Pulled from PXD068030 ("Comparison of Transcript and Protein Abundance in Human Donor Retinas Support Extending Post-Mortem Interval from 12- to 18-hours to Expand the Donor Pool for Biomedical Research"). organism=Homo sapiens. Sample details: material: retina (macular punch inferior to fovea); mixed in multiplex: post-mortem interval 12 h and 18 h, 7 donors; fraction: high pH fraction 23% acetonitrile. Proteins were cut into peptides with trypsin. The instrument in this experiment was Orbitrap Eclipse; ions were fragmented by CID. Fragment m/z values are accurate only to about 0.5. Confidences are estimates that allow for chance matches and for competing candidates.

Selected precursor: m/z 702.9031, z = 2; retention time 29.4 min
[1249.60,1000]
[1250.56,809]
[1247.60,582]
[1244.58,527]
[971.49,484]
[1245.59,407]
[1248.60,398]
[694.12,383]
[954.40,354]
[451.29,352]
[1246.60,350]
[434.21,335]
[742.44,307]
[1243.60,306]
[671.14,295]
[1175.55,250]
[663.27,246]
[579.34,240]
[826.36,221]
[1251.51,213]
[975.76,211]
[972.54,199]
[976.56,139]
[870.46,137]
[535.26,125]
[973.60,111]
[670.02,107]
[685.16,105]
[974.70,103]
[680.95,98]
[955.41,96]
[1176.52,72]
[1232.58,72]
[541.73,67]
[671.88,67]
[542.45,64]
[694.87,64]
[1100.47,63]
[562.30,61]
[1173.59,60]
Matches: {"[+304.2071]-EGATYQK[+304.2071]": "95%"}
PTMs: a TMTpro tag on the N-terminus and a TMTpro tag on K7
Calculated mass: 1403.7906 Da
Error: +0.8 ppm
Bond coverage: 4 of 6
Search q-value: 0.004
Annotated peaks: 971.49 is y6; 694.12 is precursor-H2O^2; 954.40 is b6; 451.29 is y1; 434.21 is b1; 742.44 is y3; 663.27 is b4; 579.34 is y2; 826.36 is b5; 972.54 is y6+i; 955.41 is b6+i